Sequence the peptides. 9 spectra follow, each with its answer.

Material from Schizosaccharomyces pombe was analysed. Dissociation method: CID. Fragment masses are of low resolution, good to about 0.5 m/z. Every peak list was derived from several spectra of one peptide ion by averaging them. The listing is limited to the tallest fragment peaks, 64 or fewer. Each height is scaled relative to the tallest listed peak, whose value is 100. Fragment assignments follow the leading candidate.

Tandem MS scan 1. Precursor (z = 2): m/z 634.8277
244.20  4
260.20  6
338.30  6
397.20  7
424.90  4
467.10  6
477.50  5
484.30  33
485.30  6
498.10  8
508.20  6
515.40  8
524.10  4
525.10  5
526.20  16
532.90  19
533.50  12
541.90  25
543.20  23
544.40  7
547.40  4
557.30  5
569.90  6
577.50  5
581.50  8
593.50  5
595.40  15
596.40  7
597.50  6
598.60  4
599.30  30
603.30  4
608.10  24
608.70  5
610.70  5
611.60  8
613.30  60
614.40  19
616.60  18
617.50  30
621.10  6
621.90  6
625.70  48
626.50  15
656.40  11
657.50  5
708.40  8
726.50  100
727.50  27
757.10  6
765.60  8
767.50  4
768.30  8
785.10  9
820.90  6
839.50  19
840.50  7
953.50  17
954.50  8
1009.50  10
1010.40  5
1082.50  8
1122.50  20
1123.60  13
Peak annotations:
726.50	y6
613.30	y5
625.70	precursor-18(2+)
484.30	y4
727.50	y6 13C
541.90	y9(2+)
543.20	b5
1122.50	b10
839.50	y7
614.40	y5 13C
532.90	y9-18(2+)
953.50	y8
526.20	b5-17
595.40	y5-18
1123.60	b10 13C
656.40	b6
1009.50	b9
708.40	y6-18
954.50	y8 13C
768.30	b7-17
1082.50	y9
397.20	y3
596.40	y5-18 13C
840.50	y7 13C
485.30	y4 13C
260.20	y2
1010.40	b9 13C
657.50	b6 13C
Candidate: GEENLIESHIK (0.99)
Calculated monoisotopic mass: 1267.6408 Da; Share of listed intensity explained: 65%

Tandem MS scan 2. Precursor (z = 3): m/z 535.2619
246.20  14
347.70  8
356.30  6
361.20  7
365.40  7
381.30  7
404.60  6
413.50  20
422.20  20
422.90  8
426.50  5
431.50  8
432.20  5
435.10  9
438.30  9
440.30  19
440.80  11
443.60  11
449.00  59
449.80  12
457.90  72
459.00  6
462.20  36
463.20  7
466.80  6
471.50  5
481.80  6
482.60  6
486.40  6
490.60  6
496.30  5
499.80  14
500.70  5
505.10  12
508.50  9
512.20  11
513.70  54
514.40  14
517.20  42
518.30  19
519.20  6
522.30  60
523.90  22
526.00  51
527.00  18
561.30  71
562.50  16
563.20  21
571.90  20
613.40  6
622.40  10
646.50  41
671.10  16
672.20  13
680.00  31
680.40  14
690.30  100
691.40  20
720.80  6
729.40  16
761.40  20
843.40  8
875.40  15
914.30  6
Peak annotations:
690.30	y6
457.90	b9(2+)
561.30	y5
522.30	b10(2+)
462.20	y4
680.00	b13(2+)
422.20	b8(2+)
691.40	y6 13C
571.90	b11(2+)
761.40	y7
729.40	b7 or b14(2+)
875.40	y8
246.20	y2
622.40	b12(2+)
438.30	y8(2+)
843.40	b8
463.20	y4 13C
381.30	y7(2+)
361.20	y3
914.30	b9
613.40	b12-18(2+)
Candidate: AYHAASQNAEVTDVK (0.99)
Calculated monoisotopic mass: 1602.7638 Da; Share of listed intensity explained: 46%

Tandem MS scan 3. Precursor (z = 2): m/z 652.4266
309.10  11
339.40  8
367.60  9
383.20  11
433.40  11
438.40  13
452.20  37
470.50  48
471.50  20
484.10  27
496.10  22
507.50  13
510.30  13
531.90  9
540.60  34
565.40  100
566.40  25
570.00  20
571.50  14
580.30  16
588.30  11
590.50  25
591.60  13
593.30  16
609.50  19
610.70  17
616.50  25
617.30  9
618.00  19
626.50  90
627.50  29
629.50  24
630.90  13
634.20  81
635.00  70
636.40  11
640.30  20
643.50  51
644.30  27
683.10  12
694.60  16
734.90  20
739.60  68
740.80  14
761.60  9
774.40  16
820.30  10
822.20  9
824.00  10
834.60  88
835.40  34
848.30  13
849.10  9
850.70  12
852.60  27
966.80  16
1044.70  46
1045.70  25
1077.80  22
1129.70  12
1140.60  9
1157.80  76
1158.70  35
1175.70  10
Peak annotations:
565.40	b5
626.50	y5
834.60	b7
1157.80	b10
739.60	y6
643.50	precursor-18(2+)
470.50	y4
1044.70	b9
452.20	b4
1158.70	b10 13C
835.40	b7 13C
540.60	y9(2+)
627.50	y5 13C
852.60	y7
484.10	y8(2+)
566.40	b5 13C
1045.70	b9 13C
471.50	y4 13C
609.50	y5-17
966.80	y8
Candidate: E[Glu->pyro-Glu]ILNLLRPLIK (0.99)
Calculated monoisotopic mass: 1302.8387 Da; Share of listed intensity explained: 54%

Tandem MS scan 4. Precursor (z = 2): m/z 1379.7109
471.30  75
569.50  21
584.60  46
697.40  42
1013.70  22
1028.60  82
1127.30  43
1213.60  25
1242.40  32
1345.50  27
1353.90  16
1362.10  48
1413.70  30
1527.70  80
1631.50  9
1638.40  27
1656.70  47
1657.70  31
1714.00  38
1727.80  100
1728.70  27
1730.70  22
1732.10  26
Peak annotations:
1727.80	y16
1028.60	y9
1527.70	y14
471.30	y4
1656.70	y15
584.60	y5
1127.30	y10
697.40	y6
1242.40	y11
1657.70	y15 13C
1413.70	y13
1345.50	b13
1728.70	y16 13C
1213.60	b12-18
1013.70	b10-18
1730.70	b17
569.50	b6
1631.50	b16
Candidate: ALLTGIFDSIAENGNDVSDEIIIPNK (0.90)
Calculated monoisotopic mass: 2757.4073 Da; Share of listed intensity explained: 83%

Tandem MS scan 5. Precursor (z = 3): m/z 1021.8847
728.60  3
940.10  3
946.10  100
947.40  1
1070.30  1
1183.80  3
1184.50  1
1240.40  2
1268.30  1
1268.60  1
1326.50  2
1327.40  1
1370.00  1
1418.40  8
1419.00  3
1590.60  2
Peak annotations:
946.10	y28(3+)
1418.40	y28(2+)
1183.80	y23(2+)
728.60	y14(2+)
1240.40	y24(2+)
Candidate: EVPSGDINLESAIALVKPTILLGC[Carbamidomethyl]SGQPGK (0.90)
Calculated monoisotopic mass: 3062.6322 Da; Share of listed intensity explained: 87%

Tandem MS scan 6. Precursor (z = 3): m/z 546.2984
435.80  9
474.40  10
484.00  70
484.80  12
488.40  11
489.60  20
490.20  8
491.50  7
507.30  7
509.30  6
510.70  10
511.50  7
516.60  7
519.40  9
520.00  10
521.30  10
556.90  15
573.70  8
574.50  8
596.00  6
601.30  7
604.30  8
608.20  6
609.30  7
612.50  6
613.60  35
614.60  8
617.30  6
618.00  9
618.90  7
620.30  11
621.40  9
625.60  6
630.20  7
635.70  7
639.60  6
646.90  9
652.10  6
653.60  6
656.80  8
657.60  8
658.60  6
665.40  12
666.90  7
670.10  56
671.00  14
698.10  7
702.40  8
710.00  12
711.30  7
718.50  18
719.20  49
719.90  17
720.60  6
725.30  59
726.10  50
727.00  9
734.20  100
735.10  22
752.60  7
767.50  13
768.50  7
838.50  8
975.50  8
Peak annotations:
734.20	y13(2+)
670.10	y12(2+)
613.60	y11(2+)
556.90	y10(2+)
767.50	y7
488.40	y9(2+)
620.30	y6
435.80	b8(2+)
573.70	b10(2+)
975.50	y9
838.50	y8
768.50	y7 13C
507.30	b5-18
509.30	b9(2+)
Candidate: AVQIIHHAFEISSGK (0.99)
Calculated monoisotopic mass: 1635.8733 Da; Share of listed intensity explained: 31%

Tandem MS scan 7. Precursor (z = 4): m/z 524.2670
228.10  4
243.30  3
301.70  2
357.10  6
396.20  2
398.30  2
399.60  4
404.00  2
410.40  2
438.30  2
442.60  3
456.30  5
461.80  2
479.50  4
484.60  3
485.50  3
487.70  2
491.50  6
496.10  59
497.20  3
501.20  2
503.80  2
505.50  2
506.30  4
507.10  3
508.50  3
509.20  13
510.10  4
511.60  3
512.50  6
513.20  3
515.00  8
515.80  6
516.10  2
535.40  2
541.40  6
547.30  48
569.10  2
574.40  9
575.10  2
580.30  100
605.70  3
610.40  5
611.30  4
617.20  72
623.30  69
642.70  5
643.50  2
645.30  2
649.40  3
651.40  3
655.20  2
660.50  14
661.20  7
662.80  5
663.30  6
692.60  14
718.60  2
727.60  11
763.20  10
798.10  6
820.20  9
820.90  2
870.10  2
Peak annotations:
580.30	y15(3+)
617.20	y16-18(3+)
623.30	y16(3+) or b7-18
547.30	y14(3+)
509.20	y13(3+)
727.60	y12(2+)
763.20	y13(2+)
574.40	y15-18(3+) or y15-17(3+)
820.20	y14(2+)
357.10	b4
662.80	y11(2+)
456.30	b5
228.10	b3
438.30	b5-18
Candidate: GGLEVNAEDLEHLDADKLR (0.99)
Calculated monoisotopic mass: 2093.0389 Da; Share of listed intensity explained: 60%

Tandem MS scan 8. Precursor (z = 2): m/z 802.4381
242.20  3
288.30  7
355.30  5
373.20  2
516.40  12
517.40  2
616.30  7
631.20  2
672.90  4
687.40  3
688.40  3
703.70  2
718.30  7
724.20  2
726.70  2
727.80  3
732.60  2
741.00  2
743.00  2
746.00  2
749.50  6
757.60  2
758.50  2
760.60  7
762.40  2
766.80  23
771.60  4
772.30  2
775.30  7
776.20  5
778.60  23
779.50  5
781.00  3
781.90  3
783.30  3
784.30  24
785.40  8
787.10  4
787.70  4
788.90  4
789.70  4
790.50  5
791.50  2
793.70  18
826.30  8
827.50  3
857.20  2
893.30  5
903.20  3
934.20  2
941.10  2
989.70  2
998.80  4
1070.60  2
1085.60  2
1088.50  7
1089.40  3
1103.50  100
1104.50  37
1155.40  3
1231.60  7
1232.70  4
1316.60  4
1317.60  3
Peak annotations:
1103.50	y9
1104.50	y9 13C
766.80	y13(2+)
778.60	y6
793.70	precursor-18(2+)
516.40	y4
826.30	b8
1231.60	y10
1088.50	b10
288.30	y2
616.30	y10(2+)
779.50	y6 13C
893.30	y7
355.30	b4-18
672.90	y11(2+)
1316.60	b12
1232.70	y10 13C
242.20	b3-18
1089.40	b10 13C
1317.60	b12 13C
631.20	y5
517.40	y4 13C
373.20	b4
1085.60	y9-18
1070.60	b10-18
Candidate: ASTLKPLDFDVELR (0.99)
Calculated monoisotopic mass: 1602.8617 Da; Share of listed intensity explained: 66%

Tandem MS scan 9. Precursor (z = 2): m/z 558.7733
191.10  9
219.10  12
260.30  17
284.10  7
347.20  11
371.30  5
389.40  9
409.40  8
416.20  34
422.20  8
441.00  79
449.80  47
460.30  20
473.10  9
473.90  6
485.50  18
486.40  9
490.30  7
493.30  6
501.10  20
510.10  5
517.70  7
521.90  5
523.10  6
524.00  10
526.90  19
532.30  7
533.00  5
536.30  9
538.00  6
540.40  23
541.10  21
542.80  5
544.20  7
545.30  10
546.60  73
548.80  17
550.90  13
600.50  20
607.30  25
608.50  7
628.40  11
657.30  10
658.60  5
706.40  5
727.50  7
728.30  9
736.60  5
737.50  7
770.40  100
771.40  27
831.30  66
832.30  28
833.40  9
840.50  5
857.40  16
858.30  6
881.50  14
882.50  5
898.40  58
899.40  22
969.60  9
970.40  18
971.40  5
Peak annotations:
770.40	y6
898.40	y7
449.80	y7(2+)
771.40	y6 13C
607.30	y5
899.40	y7 13C
460.30	y4
970.40	b8
485.50	y8(2+)
260.30	y2
857.40	b7
219.10	b2
347.20	b3
657.30	b5
969.60	y8
728.30	b6
191.10	a2
858.30	b7 13C
493.30	b4-17
510.10	b4
971.40	b8 13C
371.30	y3-18
Candidate: FAQYM[Oxidation]AELK (0.99)
Calculated monoisotopic mass: 1115.5321 Da; Share of listed intensity explained: 42%